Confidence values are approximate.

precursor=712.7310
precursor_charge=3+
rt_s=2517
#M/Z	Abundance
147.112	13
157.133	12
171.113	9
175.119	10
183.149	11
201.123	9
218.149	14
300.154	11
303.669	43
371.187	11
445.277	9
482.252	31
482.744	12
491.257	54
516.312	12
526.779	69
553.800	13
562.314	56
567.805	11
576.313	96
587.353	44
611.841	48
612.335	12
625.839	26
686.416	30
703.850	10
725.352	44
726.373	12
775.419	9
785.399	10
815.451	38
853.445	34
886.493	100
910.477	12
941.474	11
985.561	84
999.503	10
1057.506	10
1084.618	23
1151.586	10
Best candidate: PLNREDKQAVVAEVAAQVAK
Estimated probability: 0.99
Other candidates: none close
Mods: none
Calculated monoisotopic mass: 2135.1699 Da
Error: +0.6 ppm
Explained intensity: 74%
Backbone bonds with an ion: 14 of 19
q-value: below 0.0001
Observed mass: 2135.171 Da
Order not shown by the fragments: P1-D6
Interpreted peaks:
147.112 y1
218.149 y2
445.277 y4
516.312 y5
587.353 y6
686.416 y7
815.451 y8
886.493 y9
985.561 y10
1084.618 y11
725.352 b6
853.445 b7
491.257 b8^2
526.779 b9^2
576.313 b10^2
625.839 b11^2
775.419 b14^2
910.477 b17^2
201.123 y2-17
482.252 b8-18^2
482.744 b8-17^2
567.805 b10-17^2
183.149 a2
171.113 int AV
300.154 int VAE

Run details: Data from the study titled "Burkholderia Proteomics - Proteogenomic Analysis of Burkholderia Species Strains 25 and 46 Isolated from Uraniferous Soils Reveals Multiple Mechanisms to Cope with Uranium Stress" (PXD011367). Sample from Burkholderia sp. H5.7(2011). Sample conditions: strain: SRS-46; genome: SAMN08567954; material: cells; treatment: uranyl nitrate; dose: 1000 µM uranium; time: 1 day; medium: 4 M medium with 0.04% yeast extract. Digestion: trypsin. Instrument | Q Exactive.